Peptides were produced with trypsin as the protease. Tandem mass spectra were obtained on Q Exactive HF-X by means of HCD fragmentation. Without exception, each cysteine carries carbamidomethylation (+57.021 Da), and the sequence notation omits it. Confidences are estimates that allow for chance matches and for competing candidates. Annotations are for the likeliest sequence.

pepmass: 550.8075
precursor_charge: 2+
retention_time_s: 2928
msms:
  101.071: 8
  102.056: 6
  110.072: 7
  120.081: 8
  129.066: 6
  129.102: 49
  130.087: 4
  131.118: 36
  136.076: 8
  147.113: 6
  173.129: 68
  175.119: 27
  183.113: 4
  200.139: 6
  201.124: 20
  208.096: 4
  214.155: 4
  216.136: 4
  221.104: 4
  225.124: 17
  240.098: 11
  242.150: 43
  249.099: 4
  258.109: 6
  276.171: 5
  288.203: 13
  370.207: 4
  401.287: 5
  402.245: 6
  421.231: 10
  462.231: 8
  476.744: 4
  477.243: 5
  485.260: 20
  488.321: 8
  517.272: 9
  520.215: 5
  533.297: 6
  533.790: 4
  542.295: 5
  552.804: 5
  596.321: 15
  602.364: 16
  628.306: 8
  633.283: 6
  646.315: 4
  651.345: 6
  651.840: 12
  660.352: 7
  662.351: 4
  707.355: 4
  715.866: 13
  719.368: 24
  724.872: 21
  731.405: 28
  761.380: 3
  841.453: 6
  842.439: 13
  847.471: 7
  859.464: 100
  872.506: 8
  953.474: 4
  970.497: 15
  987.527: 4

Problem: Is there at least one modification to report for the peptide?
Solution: None to report.

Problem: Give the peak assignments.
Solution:
| m/z | ion |
|---|---|
| 175.119 | y1 +R |
| 288.203 | y2 +L |
| 401.287 | y3 +I |
| 488.321 | y4 +S |
| 602.364 | y5 +N |
| 731.405 | y6 +E |
| 859.464 | y7 +Q |
| 987.527 | y8 +Q |
| 242.150 | b2 +LQ |
| 370.207 | b3 +Q |
| 841.453 | y7-H2O |
| 842.439 | y7-NH3 |
| 421.231 | y7-H2O++ |
| 970.497 | y8-NH3 |
| 485.260 | y8-H2O++ |
| 225.124 | b2-NH3 |
| 214.155 | a2 |
| 542.295 | prec-NH3++ |
| 173.129 | internal SI-CO |
| 183.113 | internal SI-H2O |
| 201.124 | internal SI |
| 240.098 | internal QE-H2O |
| 258.109 | internal QE |
| 101.071 | imm Q |
| 102.056 | imm E |

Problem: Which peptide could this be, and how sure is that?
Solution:
1. LQQENSILR | confident